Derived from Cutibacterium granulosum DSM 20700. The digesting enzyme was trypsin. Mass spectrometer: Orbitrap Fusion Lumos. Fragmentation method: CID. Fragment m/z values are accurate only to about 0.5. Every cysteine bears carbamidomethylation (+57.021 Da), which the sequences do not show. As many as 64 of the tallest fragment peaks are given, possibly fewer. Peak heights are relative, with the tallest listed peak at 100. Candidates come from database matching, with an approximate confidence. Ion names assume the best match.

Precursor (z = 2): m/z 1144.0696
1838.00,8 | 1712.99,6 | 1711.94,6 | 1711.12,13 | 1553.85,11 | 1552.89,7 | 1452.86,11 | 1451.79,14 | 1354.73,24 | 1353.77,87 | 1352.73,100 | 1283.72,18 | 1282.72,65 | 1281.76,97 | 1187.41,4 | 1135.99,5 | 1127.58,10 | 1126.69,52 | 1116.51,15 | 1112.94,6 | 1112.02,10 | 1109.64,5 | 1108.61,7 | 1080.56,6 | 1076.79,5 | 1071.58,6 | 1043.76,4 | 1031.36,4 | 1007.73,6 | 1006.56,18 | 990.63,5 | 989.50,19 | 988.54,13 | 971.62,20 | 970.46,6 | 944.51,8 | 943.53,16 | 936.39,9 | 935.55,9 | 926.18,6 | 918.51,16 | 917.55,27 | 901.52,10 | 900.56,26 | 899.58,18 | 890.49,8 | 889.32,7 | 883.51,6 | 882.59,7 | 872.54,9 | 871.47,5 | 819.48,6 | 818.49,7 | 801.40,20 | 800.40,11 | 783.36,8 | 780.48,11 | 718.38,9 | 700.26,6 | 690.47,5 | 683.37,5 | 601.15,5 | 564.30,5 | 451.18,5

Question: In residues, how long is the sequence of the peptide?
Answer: Peptide length = 21 residues.

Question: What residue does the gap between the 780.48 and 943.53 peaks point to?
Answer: Spacing 163.05 -> tyrosine (Y), residue mass 163.06.

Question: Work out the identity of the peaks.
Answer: y4 451.18 | y5 564.30 | y7 780.48 | y8 943.53 | y9 1071.58 | y11 1281.76 | y12 1352.73 | y13 1451.79 | y14 1552.89 | y16 1711.12 | b9 935.55 | b10 1006.56 | b7-17 718.38 | b8-18 818.49 | b9-18 917.55 | b10-18 988.54 | b10-17 989.50 | y8 13C 944.51 | b10-17 13C 990.63 | b10 13C 1007.73 | y11 13C 1282.72 | y12 13C 1353.77 | y13 13C 1452.86 | y16 13C 1711.94

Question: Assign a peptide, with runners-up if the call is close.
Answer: VTVNYGTTVAPLQYSEISCGK (confident)

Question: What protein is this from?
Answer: Secreted protein (H641_07372, U1F9U7), residues 364 to 384 (other genes whose proteins hold it: 1).

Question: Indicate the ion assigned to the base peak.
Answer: The peak at m/z 1352.73 is the ion y12, which here means the last 12 residues (APLQYSEISCGK), charge 1+.

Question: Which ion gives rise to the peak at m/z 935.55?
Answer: Assignment for m/z 935.55: b9, i.e. the first 9 residues (VTVNYGTTV), charge 1+.

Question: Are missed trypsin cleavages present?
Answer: The peptide contains none.